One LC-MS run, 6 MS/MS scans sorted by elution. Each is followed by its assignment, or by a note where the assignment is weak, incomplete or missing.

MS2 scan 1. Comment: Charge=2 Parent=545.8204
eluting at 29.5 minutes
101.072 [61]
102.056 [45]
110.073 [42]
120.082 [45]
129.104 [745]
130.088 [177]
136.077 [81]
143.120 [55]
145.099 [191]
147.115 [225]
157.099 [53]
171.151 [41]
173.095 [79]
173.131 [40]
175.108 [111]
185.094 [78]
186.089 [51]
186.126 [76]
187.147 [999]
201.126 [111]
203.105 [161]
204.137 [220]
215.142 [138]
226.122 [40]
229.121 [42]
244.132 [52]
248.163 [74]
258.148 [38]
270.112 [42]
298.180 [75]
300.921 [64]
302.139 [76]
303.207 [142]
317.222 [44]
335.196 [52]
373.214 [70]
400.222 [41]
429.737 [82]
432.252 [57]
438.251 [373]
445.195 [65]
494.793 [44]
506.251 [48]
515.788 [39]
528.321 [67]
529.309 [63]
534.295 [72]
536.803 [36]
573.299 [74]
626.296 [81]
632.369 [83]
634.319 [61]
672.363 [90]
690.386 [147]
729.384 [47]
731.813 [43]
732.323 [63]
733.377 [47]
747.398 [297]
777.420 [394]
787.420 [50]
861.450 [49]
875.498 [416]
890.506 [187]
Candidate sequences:
1. TIKDTVEVGK via the M+1 peak: firm, 99%
Formula: C47H84N12O17 | Explained intensity: 58% | Bond coverage: 8 of 9 | From protein: ABC transporter ATP-binding protein (KII88_00295, A0AB35FVX3) | Taxon: Leuconostoc gelidum
Fragment matches:
147.115 → y1
204.137 → y2
303.207 → y3
432.252 → y4
632.369 → y6
747.398 → y7
875.498 → y8
438.251 → y8(2+)
494.793 → y9(2+)
215.142 → b2
129.104 → y1-18
130.088 → y1-17
186.126 → y2-18
729.384 → y7-18
429.737 → y8-17(2+)
187.147 → a2
536.803 → precursor-17(2+)
157.099 → int. VG
173.131 → int. TV-28
201.126 → int. TV
229.121 → int. VE
244.132 → int. KD
102.056 → Imm-E

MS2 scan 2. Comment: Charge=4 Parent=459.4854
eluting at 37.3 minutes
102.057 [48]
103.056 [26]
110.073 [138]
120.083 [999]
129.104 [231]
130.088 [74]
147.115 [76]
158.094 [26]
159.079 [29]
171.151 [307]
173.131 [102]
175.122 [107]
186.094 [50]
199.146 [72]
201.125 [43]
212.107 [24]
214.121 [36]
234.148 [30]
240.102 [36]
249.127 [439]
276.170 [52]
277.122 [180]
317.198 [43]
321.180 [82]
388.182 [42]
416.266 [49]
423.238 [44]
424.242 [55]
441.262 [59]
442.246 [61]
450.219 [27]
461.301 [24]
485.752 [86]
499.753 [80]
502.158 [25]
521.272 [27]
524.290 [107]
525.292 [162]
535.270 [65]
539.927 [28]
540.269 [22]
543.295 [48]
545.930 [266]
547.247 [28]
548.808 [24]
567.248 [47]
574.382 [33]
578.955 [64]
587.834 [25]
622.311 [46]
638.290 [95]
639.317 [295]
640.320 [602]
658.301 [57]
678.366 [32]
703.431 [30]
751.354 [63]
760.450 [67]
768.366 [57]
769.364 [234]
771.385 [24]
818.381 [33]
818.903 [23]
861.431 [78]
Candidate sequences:
1. VVSALRN[+0.9840]GFGGHAMDSSK via the M+1 peak: good, 85%
2. another sequence or form: speculative, 15%
Formula: C77H124N24O26S | Explained intensity: 40% | Bond coverage: 9 of 17 | From protein: Decarboxylating 6-phosphogluconate dehydrogenase (gnd, A0AB35G114) | Taxon: Leuconostoc gelidum
Fragment matches:
147.115 → y1
234.148 → y2
321.180 → y3
567.248 → y5
638.290 → y6
388.182 → y7(2+)
547.247 → y11(2+)
545.930 → y16(3+)
578.955 → y17(3+)
199.146 → b2
129.104 → y1-18
130.088 → y1-17
171.151 → a2
442.246 → int. LRN[+0.9840]G
110.073 → Imm-H
120.083 → Imm-F

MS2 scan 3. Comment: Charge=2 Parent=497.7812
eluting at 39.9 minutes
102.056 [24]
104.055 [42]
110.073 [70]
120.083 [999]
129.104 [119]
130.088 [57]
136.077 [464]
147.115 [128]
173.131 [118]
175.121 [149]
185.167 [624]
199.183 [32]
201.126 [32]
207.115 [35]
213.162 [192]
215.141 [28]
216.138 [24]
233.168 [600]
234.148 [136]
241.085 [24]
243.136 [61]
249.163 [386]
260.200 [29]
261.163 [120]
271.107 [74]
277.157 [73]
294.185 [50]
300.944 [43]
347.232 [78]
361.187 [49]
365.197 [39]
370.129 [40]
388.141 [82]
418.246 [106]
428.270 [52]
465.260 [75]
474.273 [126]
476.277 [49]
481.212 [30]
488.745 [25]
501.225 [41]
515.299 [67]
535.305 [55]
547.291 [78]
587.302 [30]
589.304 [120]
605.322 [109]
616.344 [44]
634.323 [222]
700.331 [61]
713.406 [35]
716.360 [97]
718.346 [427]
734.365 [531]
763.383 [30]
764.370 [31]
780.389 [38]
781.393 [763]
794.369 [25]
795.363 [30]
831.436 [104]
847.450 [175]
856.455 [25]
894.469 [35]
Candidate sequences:
1. VIFSESGVR via the M+1 peak: firm, 99%
Formula: C44H72N12O14 | Explained intensity: 37% | Bond coverage: 5 of 8
Fragment matches:
175.121 → y1
418.246 → y4
547.291 → y5
634.323 → y6
781.393 → y7
213.162 → b2
763.383 → y7-18
764.370 → y7-17
185.167 → a2
102.056 → Imm-E
120.083 → Imm-F

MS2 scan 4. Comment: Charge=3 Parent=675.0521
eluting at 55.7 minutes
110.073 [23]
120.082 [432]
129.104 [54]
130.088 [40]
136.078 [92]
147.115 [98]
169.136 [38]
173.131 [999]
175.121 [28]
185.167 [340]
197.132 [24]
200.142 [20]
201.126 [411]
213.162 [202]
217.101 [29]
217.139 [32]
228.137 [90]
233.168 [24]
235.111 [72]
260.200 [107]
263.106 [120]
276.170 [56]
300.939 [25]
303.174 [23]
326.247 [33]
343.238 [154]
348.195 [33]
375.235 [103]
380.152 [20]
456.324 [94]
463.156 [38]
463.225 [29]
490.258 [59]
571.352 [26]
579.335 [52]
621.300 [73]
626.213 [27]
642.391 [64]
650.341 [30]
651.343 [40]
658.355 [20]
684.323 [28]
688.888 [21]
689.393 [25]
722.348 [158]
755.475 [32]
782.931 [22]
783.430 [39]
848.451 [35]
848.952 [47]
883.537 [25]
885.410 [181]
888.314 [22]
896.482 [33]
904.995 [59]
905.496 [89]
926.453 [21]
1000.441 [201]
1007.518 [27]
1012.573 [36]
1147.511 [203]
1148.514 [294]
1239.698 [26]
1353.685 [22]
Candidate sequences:
1. LVIMTSHNIEQLADLPVK via the M+2 peak: firm, 99%
Formula: C90H153N23O27S | Explained intensity: 27% | Bond coverage: 13 of 17
Fragment matches:
147.115 → y1
343.238 → y3
456.324 → y4
571.352 → y5
642.391 → y6
755.475 → y7
883.537 → y8
1012.573 → y9
688.888 → y12(2+)
782.931 → y14(2+)
848.451 → y15(2+)
904.995 → y16(2+)
213.162 → b2
326.247 → b3
896.482 → b8
129.104 → y1-18
130.088 → y1-17
185.167 → a2
110.073 → Imm-H
689.393 → y12(2+)+i
783.430 → y14(2+)+i
848.952 → y15(2+)+i
905.496 → y16(2+)+i

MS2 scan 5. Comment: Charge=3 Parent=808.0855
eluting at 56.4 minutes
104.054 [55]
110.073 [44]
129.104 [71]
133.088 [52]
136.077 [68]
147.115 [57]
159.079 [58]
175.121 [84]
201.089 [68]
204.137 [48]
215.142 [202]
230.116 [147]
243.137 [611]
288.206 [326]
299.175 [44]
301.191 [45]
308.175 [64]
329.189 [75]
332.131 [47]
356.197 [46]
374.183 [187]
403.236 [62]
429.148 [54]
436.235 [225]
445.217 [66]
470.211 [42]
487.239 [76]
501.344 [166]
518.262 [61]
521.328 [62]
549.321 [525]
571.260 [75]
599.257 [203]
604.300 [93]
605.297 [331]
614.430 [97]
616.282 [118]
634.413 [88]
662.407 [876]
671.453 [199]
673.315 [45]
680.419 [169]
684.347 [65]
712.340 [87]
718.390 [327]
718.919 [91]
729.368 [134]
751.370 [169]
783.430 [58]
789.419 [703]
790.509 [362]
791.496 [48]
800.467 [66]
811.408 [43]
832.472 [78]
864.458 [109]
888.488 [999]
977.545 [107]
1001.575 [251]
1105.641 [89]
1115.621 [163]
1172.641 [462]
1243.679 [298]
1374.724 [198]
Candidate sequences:
1. EAMDLALEKDNNVLIFGEDVGK via the M+2 peak: fair, 70%
2. EAMDLALEKDN[+0.9840]NVLIFGEDVGK via the M+1 peak: speculative, 10%
3. EAMDLALEKDNN[+0.9840]VLIFGEDVGK via the M+1 peak: speculative, 5%
Fragment matches (best match):
147.115 → y1
204.137 → y2
604.300 → y6
751.370 → y7
864.458 → y8
977.545 → y9
201.089 → b2
332.131 → b3
129.104 → y1-18
1172.641 → y11-18
429.148 → b4-18
104.054 → Imm-M

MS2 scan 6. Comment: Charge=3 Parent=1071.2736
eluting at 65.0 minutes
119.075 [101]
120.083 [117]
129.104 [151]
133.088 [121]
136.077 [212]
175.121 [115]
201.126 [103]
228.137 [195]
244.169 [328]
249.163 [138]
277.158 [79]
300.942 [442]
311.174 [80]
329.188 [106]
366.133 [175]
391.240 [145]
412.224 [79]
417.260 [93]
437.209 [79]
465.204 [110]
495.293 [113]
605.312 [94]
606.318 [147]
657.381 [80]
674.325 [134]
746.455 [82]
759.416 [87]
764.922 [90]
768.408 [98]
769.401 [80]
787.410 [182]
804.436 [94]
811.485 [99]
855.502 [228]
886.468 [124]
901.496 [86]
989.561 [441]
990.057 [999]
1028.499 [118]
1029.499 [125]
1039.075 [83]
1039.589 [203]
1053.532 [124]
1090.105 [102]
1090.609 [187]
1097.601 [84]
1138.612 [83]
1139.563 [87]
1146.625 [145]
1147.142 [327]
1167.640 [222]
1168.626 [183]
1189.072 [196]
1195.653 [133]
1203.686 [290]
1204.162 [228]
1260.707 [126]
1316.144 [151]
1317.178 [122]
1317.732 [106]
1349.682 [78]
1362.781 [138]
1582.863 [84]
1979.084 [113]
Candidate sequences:
1. LNTTFNLLNTVPGLQ[+0.9840]VSTKPQGAFYLFPK via the M+2 peak: fair, 65%
2. LNTTFNLLNTVPGLQVSTKPQGAFYLFPK via the M+3 peak: speculative, 10%
3. LNTTFNLLNTVPGLQVSTKPQ[+0.9840]GAFYLFPK via the M+2 peak: speculative, 10%
4. another sequence or form: speculative, 15%
From protein: Aminotransferase (KII88_07490, A0AB35G087) | Taxon: Leuconostoc gelidum
Fragment matches (best match):
244.169 → y2
391.240 → y3
1167.640 → y10
1582.863 → y14
1979.084 → y18
990.057 → y18(2+)
1039.589 → y19(2+)
1090.105 → y20(2+)
1147.142 → y21(2+)
1203.686 → y22(2+)
228.137 → b2
329.188 → b3
804.436 → b7
129.104 → y1-18
1138.612 → y21-17(2+)
311.174 → b3-18
412.224 → b4-18
674.325 → b6-17
787.410 → b7-17
120.083 → Imm-F
136.077 → Imm-Y
1090.609 → y20(2+)+i

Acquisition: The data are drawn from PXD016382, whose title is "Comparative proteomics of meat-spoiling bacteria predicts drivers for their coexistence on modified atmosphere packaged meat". Experimental condition: material: bacterial cells; medium: meat simulation medium; time: exponential growth phase. Proteins were proteolysed with trypsin. How were the spectra acquired? On Q Exactive HF-X, using HCD.